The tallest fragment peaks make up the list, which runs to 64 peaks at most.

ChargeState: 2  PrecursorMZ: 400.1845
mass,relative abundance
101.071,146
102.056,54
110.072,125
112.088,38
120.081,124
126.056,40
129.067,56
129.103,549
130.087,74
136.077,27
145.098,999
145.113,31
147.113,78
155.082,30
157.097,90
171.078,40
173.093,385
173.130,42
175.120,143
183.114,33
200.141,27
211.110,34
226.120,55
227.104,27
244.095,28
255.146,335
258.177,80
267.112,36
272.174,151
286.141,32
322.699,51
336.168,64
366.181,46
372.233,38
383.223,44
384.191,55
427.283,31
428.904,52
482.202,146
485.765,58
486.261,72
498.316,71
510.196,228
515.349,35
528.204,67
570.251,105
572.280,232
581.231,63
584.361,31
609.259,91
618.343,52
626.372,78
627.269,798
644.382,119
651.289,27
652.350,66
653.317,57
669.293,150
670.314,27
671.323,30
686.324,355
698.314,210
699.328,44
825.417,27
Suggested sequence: TAGGEEHV (99%)
Monoisotopic mass: 798.3508 Da
Share of listed intensity explained: 46%
Bonds covered: 5 of 7
Protein: CO dehydrogenase flavoprotein C-terminal domain (DEACI_0300, A0A8S0W5B7)
Species: Acididesulfobacillus acetoxydans
Order not shown by the fragments: G4-E5, H7-V8
Assignments: 255.146 [y2]; 384.191 [y3]; 570.251 [y5]; 627.269 [y6]; 698.314 [y7]; 173.093 [b2]; 366.181 [y3-H2O]; 609.259 [y6-H2O]; 155.082 [b2-H2O]; 145.098 [a2]; 101.071 [internal-AG-CO]; 129.067 [internal-AG]; 244.095 [internal-GGE]; 267.112 [internal-EH]; 102.056 [immonium E]; 110.072 [immonium H]

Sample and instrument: This one is from Acididesulfobacillus acetoxydans. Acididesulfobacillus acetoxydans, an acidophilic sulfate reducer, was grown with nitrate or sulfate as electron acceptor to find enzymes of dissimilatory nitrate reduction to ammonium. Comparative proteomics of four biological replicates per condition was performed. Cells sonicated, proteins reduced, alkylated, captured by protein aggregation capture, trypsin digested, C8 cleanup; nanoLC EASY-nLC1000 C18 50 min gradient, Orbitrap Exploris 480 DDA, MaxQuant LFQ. Experimental condition: strain: DSM 29876; material: cells; medium: anoxic basal medium with glycerol and yeast extract; time: mid-exponential phase; treatment: sulfate as electron acceptor (20 mM sulfate). Digestion enzyme: trypsin. Mass spectrometer Orbitrap Exploris 480, fragmentation HCD.